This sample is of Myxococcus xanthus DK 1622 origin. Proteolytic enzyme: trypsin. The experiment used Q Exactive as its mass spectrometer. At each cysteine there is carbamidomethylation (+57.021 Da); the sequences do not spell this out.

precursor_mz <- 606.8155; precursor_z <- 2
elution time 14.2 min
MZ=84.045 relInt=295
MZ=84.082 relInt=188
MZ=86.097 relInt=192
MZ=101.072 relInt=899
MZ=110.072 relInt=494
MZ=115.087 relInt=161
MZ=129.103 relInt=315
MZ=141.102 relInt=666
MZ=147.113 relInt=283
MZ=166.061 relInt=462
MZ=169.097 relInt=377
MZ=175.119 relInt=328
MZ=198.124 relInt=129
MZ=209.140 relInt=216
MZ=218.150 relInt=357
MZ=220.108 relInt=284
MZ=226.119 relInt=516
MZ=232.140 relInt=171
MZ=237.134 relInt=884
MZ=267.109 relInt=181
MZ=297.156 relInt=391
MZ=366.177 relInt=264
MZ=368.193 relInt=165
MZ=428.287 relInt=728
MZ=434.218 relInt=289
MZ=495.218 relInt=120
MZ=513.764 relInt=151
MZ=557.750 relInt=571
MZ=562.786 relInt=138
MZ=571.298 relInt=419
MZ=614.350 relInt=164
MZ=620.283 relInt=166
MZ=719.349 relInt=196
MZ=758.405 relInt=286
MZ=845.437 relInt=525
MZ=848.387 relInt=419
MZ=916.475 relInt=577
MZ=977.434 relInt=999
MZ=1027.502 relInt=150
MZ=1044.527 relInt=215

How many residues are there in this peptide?
The peptide has 13 residues.

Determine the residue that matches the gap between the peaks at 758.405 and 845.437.
Taking the difference yields 87.032, in agreement with serine (S), residue mass 87.032.

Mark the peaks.
- immonium Q, 101.072
- y(4), 428.287
- a(2), 141.102
- y(10), 916.475
- y(9), 845.437
- internal PQ, 226.119
- y(12)²⁺, 571.298
- b(3), 297.156
- b(2), 169.097
- y(2), 218.150
- y(1)-H2O, 129.103
- immonium E-H2O, 84.045
- y(8), 758.405
- y(1), 147.113
- y(11), 1044.527
- immonium L/I, 86.097
- immonium K-NH3, 84.082
- b(4), 368.193
- y(6), 614.350
- y(11)-H2O²⁺, 513.764
- y(11)-NH3, 1027.502
- y(12)-NH3²⁺, 562.786
- internal PQ-CO, 198.124
- b(6)-NH3, 495.218

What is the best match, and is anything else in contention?
APQASGSGEPLAK (high, 99%)

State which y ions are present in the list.
y1, y2, y4, y6, y8, y9, y10, y11 and y12.

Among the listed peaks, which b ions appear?
b2, b3 and b4.

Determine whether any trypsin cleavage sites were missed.
Missed cleavages: none.